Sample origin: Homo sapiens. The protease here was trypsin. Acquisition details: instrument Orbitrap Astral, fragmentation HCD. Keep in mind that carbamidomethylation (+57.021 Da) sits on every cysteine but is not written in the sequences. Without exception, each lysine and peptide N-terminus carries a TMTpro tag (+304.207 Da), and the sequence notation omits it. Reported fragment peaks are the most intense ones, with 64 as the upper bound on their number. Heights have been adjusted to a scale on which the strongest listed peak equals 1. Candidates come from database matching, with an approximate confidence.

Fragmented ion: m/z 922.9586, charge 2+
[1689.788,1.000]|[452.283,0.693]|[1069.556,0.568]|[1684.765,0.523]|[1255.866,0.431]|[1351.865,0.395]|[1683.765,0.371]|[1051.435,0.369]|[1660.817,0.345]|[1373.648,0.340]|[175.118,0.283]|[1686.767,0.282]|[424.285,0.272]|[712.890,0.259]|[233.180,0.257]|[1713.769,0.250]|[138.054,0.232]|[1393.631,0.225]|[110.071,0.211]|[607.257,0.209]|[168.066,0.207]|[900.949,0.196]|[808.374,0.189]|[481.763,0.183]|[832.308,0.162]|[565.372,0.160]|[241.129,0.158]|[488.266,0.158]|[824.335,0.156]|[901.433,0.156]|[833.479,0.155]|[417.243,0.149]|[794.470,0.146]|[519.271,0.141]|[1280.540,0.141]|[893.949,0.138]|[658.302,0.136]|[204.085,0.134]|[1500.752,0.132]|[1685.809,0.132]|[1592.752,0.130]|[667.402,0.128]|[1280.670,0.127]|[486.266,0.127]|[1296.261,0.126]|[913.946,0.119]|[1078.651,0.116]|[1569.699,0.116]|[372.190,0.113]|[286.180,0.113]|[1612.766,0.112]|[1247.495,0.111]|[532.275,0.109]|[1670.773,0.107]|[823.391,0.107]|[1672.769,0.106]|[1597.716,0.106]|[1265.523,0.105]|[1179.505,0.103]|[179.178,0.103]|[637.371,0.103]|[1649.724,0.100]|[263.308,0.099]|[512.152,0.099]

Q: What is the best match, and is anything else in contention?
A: FLTQGQVCCNGTR (almost certain)

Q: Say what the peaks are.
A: y1 = 175.118 | y5 = 607.257 | y9 = 1051.435 | y10 = 1179.505 | y11 = 1280.540 | y12 = 1393.631 | b1 = 452.283 | b2 = 565.372 | b4 = 794.470 | b12 = 1670.773 | b5-H2O = 833.479 | a1 = 424.285 | precursor-H2O(2+) = 913.946